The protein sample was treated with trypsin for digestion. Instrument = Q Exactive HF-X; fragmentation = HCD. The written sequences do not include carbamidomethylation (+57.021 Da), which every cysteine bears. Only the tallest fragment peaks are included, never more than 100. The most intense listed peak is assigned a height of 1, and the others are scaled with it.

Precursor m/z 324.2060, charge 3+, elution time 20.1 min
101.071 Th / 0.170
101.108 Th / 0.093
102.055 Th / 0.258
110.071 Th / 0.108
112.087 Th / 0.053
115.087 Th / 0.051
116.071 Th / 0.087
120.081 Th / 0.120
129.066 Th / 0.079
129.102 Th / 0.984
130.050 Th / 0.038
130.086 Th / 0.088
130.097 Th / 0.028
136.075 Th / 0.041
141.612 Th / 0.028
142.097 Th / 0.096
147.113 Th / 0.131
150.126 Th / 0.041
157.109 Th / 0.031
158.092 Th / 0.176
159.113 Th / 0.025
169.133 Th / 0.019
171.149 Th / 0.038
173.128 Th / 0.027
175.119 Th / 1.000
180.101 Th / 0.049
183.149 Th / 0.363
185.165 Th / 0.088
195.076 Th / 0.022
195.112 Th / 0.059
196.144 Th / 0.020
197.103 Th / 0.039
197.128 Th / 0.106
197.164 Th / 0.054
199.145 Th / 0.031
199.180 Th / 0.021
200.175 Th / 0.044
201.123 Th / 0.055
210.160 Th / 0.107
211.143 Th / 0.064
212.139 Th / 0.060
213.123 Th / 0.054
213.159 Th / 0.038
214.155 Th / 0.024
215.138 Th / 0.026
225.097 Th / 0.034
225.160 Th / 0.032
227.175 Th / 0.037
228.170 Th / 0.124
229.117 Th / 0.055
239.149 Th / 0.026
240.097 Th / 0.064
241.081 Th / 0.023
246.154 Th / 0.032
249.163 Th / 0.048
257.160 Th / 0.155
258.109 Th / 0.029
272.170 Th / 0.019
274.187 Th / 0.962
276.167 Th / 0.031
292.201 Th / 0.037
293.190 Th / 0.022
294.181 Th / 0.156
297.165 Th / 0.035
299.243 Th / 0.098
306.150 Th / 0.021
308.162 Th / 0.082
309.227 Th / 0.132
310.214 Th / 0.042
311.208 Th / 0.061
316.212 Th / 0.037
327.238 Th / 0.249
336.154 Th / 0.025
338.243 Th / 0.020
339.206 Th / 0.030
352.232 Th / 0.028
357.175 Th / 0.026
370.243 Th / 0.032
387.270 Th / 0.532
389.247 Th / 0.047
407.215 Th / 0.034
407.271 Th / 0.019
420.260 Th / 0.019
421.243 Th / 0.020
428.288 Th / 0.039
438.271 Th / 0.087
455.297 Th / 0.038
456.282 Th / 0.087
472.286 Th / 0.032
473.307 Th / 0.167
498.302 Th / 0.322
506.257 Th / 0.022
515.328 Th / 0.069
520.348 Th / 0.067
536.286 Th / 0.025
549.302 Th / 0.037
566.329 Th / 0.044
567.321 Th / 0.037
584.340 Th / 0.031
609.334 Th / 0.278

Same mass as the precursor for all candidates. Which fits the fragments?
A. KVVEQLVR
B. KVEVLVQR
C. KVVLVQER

KVVEQLVR, labeled A.

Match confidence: 99%
Fragment assignments:
m/z 175.119: y1
m/z 274.187: y2
m/z 387.270: y3
m/z 515.328: y4
m/z 228.170: b2
m/z 327.238: b3
m/z 456.282: b4
m/z 584.340: b5
m/z 157.109: y1-H2O
m/z 158.092: y1-NH3
m/z 257.160: y2-NH3
m/z 370.243: y3-NH3
m/z 498.302: y4-NH3
m/z 210.160: b2-H2O
m/z 211.143: b2-NH3
m/z 309.227: b3-H2O
m/z 310.214: b3-NH3
m/z 438.271: b4-H2O
m/z 566.329: b5-H2O
m/z 101.108: a1
m/z 200.175: a2
m/z 299.243: a3
m/z 428.288: a4
m/z 171.149: int. VV-CO
m/z 185.165: int. LV-CO
m/z 199.145: int. VV
m/z 201.123: int. VE-CO
m/z 213.159: int. LV
m/z 229.117: int. VE
m/z 240.097: int. EQ-H2O
m/z 258.109: int. EQ
m/z 357.175: int. VEQ
m/z 101.071: imm(Q)
m/z 102.055: imm(E)
m/z 112.087: imm(R-NH3)